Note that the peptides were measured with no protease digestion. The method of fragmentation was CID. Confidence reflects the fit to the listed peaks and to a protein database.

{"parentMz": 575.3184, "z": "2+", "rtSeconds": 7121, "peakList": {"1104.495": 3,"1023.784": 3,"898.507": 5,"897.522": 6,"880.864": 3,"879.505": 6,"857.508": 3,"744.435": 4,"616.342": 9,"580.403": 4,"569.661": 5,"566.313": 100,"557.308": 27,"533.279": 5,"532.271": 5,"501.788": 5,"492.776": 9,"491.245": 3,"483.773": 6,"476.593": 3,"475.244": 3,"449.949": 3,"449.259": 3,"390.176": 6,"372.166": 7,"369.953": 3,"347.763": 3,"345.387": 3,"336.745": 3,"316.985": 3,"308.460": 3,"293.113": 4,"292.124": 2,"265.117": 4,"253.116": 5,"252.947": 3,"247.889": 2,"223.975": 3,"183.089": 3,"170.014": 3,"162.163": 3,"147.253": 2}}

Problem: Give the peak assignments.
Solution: 253.12 [y2]; 390.18 [y3]; 616.34 [y5]; 744.44 [y6]; 857.51 [y7]; 293.11 [b2]; 897.52 [b7]; 449.26 [b7(2+)]; 492.78 [b8(2+)]; 372.17 [y3-18]; 501.79 [y8-18(2+)]; 879.51 [b7-18]; 483.77 [b8-18(2+)]; 265.12 [a2]; 566.31 [p-18(2+)]

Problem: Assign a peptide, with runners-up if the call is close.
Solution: EYLKLLHSF - firm, 99%

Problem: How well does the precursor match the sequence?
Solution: The computed m/z is 575.3188; the error is therefore -0.7 ppm.

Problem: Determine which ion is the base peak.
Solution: m/z 566.313 = p-18(2+); the whole peptide after loss of water.

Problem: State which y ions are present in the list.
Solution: y2, y3, y5, y6 and y7.